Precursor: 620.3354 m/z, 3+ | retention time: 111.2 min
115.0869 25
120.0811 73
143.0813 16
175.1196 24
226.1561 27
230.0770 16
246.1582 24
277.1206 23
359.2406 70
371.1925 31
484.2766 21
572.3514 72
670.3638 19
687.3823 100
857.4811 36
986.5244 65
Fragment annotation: y1 +R 175.1196, y2 +A 246.1582, y3 +I 359.2406, y5 +NV 572.3514, y6 +D 687.3823, y8 +GL 857.4811, y9 +E 986.5244, b2 +AA 143.0813, b4 +LD 371.1925, b5 +L 484.2766, a2 115.0869, internal-DN 230.0770, internal-FE 277.1206, imm. F 120.0811
Proposed peptide: AALDLLFEEGLDNVIAR
ID confidence: very high, 99%
PTMs: none
Elemental formula: C83H135N21O27
Intensity explained: 93%
Measured neutral mass: 1857.984 Da
Order not shown by the fragments: L3-D4, L6-E8, G10-L11, N13-V14

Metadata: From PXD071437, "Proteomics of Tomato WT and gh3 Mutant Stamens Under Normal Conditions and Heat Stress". Taxon: Solanum lycopersicum. Stamens ground, lysed in SDT buffer, FASP tryptic digestion, nano-UPLC coupled to Q Exactive Plus orbitrap mass spectrometer. Recorded for this sample: strain: Micro-Tom; material: stamens from 10 mm floral buds. The enzyme used for digestion was trypsin.